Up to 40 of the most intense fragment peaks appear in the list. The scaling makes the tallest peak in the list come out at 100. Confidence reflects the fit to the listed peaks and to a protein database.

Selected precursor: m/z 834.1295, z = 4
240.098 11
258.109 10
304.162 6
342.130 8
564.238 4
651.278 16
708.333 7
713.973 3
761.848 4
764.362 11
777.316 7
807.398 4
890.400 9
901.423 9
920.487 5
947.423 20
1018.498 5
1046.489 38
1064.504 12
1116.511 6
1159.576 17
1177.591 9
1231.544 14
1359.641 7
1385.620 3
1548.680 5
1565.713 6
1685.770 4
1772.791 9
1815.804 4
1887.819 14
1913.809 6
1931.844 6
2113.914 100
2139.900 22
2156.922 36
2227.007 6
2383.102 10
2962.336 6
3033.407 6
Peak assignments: none
Ranking: unknown
Observed mass: 3332.489 Da

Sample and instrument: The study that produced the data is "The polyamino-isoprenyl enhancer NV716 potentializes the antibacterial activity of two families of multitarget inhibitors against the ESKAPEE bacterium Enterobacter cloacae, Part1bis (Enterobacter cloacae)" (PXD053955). Biological source: Enterobacter cloacae. Sample conditions: strain: ATCC 23355; material: cell lysate; extract: streptavidin enrichment of click-labelled proteins. Cleavage enzyme: trypsin. The instrument in this experiment was Q Exactive Plus. The peak lists were processed by MaxQuant, which moves fragments of known charge to their 1+ m/z.